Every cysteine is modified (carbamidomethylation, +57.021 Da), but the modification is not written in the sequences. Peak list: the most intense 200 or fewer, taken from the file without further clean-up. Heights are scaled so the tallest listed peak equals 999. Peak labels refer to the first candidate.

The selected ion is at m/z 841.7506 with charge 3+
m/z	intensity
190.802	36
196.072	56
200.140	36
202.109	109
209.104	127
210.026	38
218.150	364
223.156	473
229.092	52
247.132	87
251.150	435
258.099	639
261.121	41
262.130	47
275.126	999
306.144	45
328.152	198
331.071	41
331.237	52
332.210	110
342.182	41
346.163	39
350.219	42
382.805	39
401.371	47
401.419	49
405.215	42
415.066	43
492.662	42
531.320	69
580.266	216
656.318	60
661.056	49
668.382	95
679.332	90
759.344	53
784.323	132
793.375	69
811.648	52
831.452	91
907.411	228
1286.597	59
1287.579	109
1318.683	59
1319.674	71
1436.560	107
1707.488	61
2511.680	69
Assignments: y2-H2O+ (200.140), b4++ (209.104), y2+ (218.150), internal NN (229.092), a2+ (247.132), b2+ (275.126), internal AAY (306.144), b3-H2O+ (328.152), y3+ (331.237), b3+ (346.163), internal AAYV (405.215), y5+ (531.320), b5+ (580.266), y6+ (668.382), b6+ (679.332), b7+ (793.375), y7+ (831.452), b8+ (907.411), y11+ (1318.683)
Rank 1: HHAAYVNNLNATEEKYHEALAK
Reliability: 0.99
Alternatives: none close
Modifications: none
Formula: C111H167N33O35
Monoisotopic mass: 2522.2302 Da
Error: -0.1 ppm
From protein: Superoxide dismutase [Mn], mitochondrial (Sod2, P09671)
Position in protein: 54-75
Taxon: Mus musculus
Precursor neutral mass: 2522.230 Da

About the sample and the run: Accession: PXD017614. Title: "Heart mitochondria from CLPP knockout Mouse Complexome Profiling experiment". Species sampled: Mus musculus. The sample: material: heart mitochondria; extract: digitonin, BN-PAGE gel slices. The enzyme used for digestion was trypsin. Analysis was carried out on Q Exactive. Peaks come from MaxQuant's processed lists, in which most multiply charged fragments are given as 1+.